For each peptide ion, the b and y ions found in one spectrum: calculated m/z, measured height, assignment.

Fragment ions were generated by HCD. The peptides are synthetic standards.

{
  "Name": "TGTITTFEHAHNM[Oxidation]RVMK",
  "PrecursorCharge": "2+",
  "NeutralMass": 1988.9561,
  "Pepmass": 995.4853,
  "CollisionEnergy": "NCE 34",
  "peakList": [[147.113, 999, "y1"], [159.076, 353, "b2"], [260.124, 207, "b3"], [373.208, 271, "b4"], [722.372, 252, "b7"], [809.385, 732, "y13++"], [931.460, 698, "y7"]]
}

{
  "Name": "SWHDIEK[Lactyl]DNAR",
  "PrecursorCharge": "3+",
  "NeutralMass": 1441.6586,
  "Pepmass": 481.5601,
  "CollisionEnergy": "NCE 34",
  "peakList": [[175.119, 435, "y1"], [246.156, 199, "y2"], [263.606, 66, "b4++"], [274.119, 45, "b2"], [338.175, 102, "y5++"], [360.199, 656, "y3"], [411.178, 212, "b3"], [475.226, 999, "y4"], [526.204, 760, "b4"], [585.281, 27, "y9++"], [639.289, 228, "b5"], [675.342, 483, "y5"], [768.331, 159, "b6"], [804.385, 95, "y6"], [1032.496, 45, "y8"]]
}

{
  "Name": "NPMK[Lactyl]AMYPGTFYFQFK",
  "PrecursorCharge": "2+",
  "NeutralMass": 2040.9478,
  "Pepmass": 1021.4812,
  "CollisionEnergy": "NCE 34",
  "peakList": [[147.113, 141, "y1"], [212.103, 282, "b2"], [294.181, 151, "y2"], [343.143, 473, "b3"], [422.240, 93, "y3"], [503.230, 22, "b8++"], [543.260, 199, "b4"], [569.308, 305, "y4"], [614.297, 278, "b5"], [732.372, 195, "y5"], [745.337, 135, "b6"], [879.440, 101, "y6"], [908.400, 85, "b7"], [980.488, 50, "y7"], [1037.509, 70, "y8"], [1134.562, 999, "y9"], [1297.625, 353, "y10"], [1428.666, 159, "y11"], [1499.703, 200, "y12"], [1699.819, 72, "y13"]]
}

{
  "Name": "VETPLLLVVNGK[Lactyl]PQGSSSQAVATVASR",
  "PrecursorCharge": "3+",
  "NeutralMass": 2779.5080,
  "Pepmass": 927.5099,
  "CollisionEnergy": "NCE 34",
  "peakList": [[175.119, 370, "y1"], [229.118, 267, "b2"], [333.188, 223, "y3"], [432.257, 85, "y4"], [533.304, 236, "y5"], [604.341, 408, "y6"], [653.387, 191, "b6"], [703.410, 254, "y7"], [723.371, 651, "y15++"], [766.471, 156, "b7"], [774.447, 322, "y8"], [865.539, 107, "b8"], [902.505, 105, "y9"], [989.537, 230, "y10"], [1076.569, 257, "y11"], [1163.601, 284, "y12"], [1220.623, 500, "y13"], [1348.682, 94, "y14"], [1445.734, 999, "y15"]]
}

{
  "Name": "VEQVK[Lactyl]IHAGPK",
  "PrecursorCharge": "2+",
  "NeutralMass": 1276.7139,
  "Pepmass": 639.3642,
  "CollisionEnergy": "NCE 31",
  "peakList": [[147.113, 635, "y1"], [229.118, 522, "b2"], [244.166, 283, "y2"], [301.187, 322, "y3"], [357.177, 631, "b3"], [372.224, 342, "y4"], [411.745, 67, "y7++"], [456.245, 67, "b4"], [461.279, 58, "y8++"], [509.283, 709, "y5"], [525.309, 165, "y9++"], [589.830, 106, "y10++"], [622.367, 999, "y6"], [656.361, 69, "b5"], [822.483, 754, "y7"], [921.552, 433, "y8"], [1034.563, 11, "b9"], [1049.610, 313, "y9"], [1178.653, 17, "y10"]]
}

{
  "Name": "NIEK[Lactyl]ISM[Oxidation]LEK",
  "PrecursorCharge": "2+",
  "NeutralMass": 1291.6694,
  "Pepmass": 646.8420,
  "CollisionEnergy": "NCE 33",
  "peakList": [[147.113, 999, "y1"], [228.134, 111, "b2"], [276.155, 127, "y2"], [312.157, 312, "y5++"], [357.177, 147, "b3"], [368.699, 137, "y6++"], [389.239, 135, "y3"], [536.275, 660, "y4"], [736.391, 893, "y6"]]
}